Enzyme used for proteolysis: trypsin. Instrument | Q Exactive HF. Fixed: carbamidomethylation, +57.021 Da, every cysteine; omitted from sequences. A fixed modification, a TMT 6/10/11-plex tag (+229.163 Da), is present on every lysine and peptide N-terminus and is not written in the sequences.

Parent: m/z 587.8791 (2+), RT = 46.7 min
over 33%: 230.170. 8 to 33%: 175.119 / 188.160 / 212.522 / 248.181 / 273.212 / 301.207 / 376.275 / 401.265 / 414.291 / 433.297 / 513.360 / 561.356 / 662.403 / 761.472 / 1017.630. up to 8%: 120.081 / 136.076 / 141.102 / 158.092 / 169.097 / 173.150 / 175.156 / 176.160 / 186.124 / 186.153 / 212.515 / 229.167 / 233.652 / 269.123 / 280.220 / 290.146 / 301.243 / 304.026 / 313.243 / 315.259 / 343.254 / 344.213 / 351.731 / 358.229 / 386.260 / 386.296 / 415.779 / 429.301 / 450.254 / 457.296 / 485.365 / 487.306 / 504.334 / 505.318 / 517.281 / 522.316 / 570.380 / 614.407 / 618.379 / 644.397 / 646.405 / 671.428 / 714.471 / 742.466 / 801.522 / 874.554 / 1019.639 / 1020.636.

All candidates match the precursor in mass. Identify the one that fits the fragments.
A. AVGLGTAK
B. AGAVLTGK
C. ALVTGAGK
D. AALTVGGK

Candidate C, ALVTGAGK. Match counts for b and y ions: 5 for A, 6 for B, 13 for C and 5 for D.

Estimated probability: 0.99
Labelled peaks:
whole tag 230.170
a1 273.212
b1 301.207
y1 376.275
a2 386.296
b2 414.291
y2 433.297
a3 485.365
y3-NH3 487.306
y3 504.334
b3 513.360
y4 561.356
b4 614.407
y5-H2O 644.397
y5 662.403
b5 671.428
a6 714.471
b6 742.466
y6 761.472
y7 874.554